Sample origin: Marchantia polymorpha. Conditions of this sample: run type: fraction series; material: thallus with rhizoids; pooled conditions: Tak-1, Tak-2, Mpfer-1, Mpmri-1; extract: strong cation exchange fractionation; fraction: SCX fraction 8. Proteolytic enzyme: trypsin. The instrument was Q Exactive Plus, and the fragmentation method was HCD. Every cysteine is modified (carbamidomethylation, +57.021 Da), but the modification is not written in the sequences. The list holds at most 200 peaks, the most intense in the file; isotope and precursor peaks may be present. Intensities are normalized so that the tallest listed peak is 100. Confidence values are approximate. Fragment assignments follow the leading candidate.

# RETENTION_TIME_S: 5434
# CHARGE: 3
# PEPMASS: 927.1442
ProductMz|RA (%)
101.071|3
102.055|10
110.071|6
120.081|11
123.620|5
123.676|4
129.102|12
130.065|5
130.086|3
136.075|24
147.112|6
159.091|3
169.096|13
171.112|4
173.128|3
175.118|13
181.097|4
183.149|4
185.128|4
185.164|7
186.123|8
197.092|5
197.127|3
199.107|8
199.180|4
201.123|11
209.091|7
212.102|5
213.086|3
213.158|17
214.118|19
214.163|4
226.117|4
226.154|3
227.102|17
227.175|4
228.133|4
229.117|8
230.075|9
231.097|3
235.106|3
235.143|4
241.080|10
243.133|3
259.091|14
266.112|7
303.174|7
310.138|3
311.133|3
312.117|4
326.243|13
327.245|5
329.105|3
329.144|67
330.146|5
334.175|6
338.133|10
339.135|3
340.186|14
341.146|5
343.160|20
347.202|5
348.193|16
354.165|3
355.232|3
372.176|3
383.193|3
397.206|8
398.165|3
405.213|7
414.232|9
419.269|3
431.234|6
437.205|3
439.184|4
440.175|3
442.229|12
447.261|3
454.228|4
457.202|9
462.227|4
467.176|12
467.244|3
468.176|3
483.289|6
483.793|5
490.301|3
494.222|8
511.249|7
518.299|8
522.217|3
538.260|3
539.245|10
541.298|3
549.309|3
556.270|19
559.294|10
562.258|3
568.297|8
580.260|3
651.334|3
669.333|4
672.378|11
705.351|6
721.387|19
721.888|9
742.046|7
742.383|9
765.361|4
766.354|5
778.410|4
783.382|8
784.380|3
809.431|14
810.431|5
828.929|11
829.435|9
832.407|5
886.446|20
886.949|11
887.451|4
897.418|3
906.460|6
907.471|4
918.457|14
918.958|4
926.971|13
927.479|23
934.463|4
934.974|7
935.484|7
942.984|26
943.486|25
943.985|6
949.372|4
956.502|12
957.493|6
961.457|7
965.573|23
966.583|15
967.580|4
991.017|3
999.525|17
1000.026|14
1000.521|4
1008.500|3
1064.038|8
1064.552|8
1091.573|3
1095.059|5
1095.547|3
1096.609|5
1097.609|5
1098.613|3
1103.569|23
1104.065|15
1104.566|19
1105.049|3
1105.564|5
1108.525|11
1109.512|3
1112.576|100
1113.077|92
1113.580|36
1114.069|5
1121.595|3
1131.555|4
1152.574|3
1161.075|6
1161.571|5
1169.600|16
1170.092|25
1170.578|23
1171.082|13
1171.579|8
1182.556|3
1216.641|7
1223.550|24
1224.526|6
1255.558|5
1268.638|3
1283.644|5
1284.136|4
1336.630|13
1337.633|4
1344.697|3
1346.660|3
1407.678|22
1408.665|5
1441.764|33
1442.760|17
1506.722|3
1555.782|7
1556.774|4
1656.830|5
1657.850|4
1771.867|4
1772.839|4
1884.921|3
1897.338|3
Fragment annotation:
imm Q	101.071
imm E	102.055
imm H	110.071
imm F	120.081
y1+	175.118
a2+	186.123
b2-NH3+	197.092
PE-CO internal	199.107
IL-CO internal	199.180
DL-CO internal	201.123
PE-H2O internal	209.091
NP internal	212.102
b2+	214.118
PQ internal	226.117
PE internal	227.102
IL internal	227.175
LN internal	228.133
DL internal	229.117
ND internal	230.075
EI internal	243.133
y2+	303.174
b3-H2O+	311.133
b3-NH3+	312.117
b3+	329.144
b3+ M+1	330.146
PEI internal	340.186
NPE internal	341.146
NDL internal	343.160
a4+	414.232
y3+	431.234
b4+	442.229
LNPE internal	454.228
NDLN internal	457.202
b5-H2O+	538.260
b5-NH3+	539.245
b5+	556.270
y4+	559.294
PEILD internal	568.297
y5+	672.378
y11++	721.387
y11++ M+1	721.888
y12++	778.410
y6+	809.431
y6+ M+1	810.431
y13++	828.929
y13++ M+1	829.435
y14++	886.446
y14++ M+1	886.949
y14++ M+2	887.451
y15-NH3++	934.463
y15++	942.984
y15++ M+1	943.486
y15++ M+2	943.985
y7+	956.502
y16-NH3++	991.017
y16++	999.525
y16++ M+1	1000.026
y16++ M+2	1000.521
y17++	1064.038
y8+	1103.569
y8+ M+1	1104.566
y8+ M+2	1105.564
y18++	1112.576
y18++ M+1	1113.077
y18++ M+2	1113.580
y19-NH3++	1161.075
y19-NH3++ M+1	1161.571
y19++	1169.600
y19++ M+1	1170.092
y9+	1216.641
y21++	1283.644
y21++ M+1	1284.136
y10+	1344.697
y11+	1441.764
y11+ M+1	1442.760
y12+	1555.782
y12+ M+1	1556.774
y13+	1656.830
y14+	1771.867
Potential peptides:
* VNDLNPEILDTNPQLFFHLQQQR 99%
Mods: none
Calculated mass: 2778.4089 Da
Precursor error: +0.7 ppm
Bond coverage: 21 of 22
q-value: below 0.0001
Likely also present: LAYVAIDFEQELDTAR [z=2] - b2+ 185.128, y3+ 347.202, b3+ 348.193, b4+ 447.261, y4+ 462.227, b5+ 518.299, y7+ 832.407, y8+ 961.457, y9+ 1108.525, y10+ 1223.550, y11+ 1336.630